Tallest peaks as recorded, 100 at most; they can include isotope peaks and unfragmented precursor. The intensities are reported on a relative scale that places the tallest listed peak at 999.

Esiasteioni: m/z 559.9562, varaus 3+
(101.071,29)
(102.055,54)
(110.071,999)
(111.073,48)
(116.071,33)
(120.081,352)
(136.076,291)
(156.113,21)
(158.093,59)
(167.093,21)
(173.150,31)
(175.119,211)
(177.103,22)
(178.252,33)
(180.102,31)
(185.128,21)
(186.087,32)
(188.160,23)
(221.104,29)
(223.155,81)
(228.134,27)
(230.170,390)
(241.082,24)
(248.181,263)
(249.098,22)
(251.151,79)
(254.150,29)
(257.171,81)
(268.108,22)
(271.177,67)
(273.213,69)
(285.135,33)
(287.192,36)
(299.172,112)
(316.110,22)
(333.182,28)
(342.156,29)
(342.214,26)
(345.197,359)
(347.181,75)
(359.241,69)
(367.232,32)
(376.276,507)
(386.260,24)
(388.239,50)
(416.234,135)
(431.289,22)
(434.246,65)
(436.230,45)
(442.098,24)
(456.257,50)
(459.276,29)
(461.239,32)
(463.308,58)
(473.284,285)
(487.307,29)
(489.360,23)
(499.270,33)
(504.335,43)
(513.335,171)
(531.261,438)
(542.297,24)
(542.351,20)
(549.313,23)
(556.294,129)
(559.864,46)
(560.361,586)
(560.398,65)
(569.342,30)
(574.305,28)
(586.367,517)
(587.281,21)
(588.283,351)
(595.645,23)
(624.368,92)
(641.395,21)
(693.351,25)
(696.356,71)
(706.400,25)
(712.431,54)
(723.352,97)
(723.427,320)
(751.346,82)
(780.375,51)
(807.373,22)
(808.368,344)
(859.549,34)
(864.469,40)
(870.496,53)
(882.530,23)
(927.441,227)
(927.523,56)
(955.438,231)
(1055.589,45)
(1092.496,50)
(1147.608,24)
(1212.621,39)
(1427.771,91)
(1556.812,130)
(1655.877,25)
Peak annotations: 175.119: y1+; 359.241: y3+; 473.284: y4+; 586.367: y5+; 723.427: y6+; 870.496: y7+; 927.523: y8+; 1147.608: y10+; 574.305: y10++; 287.192: b1+; 416.234: b2+; 531.261: b3+; 588.283: b4+; 751.346: b5+; 808.368: b6+; 955.438: b7+; 1092.496: b8+; 158.093: y1-NH3+; 271.177: y2-NH3+; 342.214: y3-NH3+; 456.257: y4-NH3+; 569.342: y5-NH3+; 706.400: y6-NH3+; 388.239: a2+; 723.352: a5+; 780.375: a6+; 927.441: a7+; 185.128: int AI; 186.087: int NA; 223.155: int HL-CO; 228.134: int LN; 251.151: int HL; 285.135: int FH; 299.172: int LNA; 342.156: int GFH; 436.230: int HLNA; 102.055: immonium E; 110.071: immonium H; 120.081: immonium F; 136.076: immonium Y; 230.170: tag ion; 111.073: immonium H iso1
Candidate sequences:
1. [TMT6plex]-GEN[Deamidated]GYGFHLNAIR 99%
Modified residues: a TMT 6/10/11-plex tag on the N-terminus and deamidation on N3 | Chemical formula: C72[13C]4H113N20[15N]O22 | Precursor error: -0.4 ppm | Matched intensity: 62% | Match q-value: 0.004 | Neutral mass: 1676.847 Da

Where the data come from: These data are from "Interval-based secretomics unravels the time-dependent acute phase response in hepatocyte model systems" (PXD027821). Taxonomy: Homo sapiens. The sample: material: secretome (cell culture supernatant). Proteins were cut into peptides with trypsin. MS used: Q Exactive.